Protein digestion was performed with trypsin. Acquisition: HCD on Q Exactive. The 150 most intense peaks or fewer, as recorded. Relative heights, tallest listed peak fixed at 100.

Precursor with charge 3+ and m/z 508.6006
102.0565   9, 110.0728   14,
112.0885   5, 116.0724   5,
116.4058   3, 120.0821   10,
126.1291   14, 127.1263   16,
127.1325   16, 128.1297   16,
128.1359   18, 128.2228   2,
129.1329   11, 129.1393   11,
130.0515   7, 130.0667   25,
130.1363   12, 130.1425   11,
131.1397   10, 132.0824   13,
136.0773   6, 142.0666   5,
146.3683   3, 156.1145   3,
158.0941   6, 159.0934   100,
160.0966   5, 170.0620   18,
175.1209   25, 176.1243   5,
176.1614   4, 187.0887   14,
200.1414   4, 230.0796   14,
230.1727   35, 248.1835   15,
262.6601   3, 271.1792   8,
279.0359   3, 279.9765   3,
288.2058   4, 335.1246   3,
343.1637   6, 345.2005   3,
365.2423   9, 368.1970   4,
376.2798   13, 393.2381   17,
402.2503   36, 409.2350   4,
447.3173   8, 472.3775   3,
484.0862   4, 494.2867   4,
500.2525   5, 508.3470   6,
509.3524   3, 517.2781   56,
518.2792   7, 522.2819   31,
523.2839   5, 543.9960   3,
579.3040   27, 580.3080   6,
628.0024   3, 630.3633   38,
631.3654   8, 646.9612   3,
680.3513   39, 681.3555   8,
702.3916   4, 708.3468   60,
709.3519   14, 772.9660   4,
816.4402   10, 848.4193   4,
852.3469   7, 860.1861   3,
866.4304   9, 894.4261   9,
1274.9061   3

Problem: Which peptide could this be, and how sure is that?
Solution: (+229.16)-YEGEWLDNLR (prob. 99%)

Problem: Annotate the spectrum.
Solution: E immonium = 102.0565, R-17 immonium = 112.0885, tag reporter = 126.1291, tag reporter = 127.1263, tag reporter = 127.1325, tag reporter = 128.1297, tag reporter = 128.1359, tag reporter = 129.1329, tag reporter = 129.1393, tag reporter = 130.1363, tag reporter = 130.1425, tag reporter = 131.1397, Y immonium = 136.0773, y1-17 = 158.0941, W immonium = 159.0934, W immonium isotope = 160.0966, y1 = 175.1209, y1 isotope = 176.1243, int DN = 230.0796, whole tag = 230.1727, y2-17 = 271.1792, y2 = 288.2058, int LDN = 343.1637, a1 = 365.2423, b1 = 393.2381, y3 = 402.2503, a2 = 494.2867, y4-17 = 500.2525, y4 = 517.2781, y4 isotope = 518.2792, b2 = 522.2819, b2 isotope = 523.2839, b3 = 579.3040, b3 isotope = 580.3080, y5 = 630.3633, y5 isotope = 631.3654, a4 = 680.3513, a4 isotope = 681.3555, b4 = 708.3468, b4 isotope = 709.3519, y6 = 816.4402, a5 = 866.4304, b5 = 894.4261

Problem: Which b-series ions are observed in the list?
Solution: b1, b2, b3, b4 and b5.

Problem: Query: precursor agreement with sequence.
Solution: Expected m/z 508.5946; deviation +11.8 ppm.

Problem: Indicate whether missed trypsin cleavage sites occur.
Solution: No site was missed.

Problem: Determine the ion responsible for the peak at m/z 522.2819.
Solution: The peak at m/z 522.2819 is assigned to b2, which represents the first 2 residues (YE), charge 1+.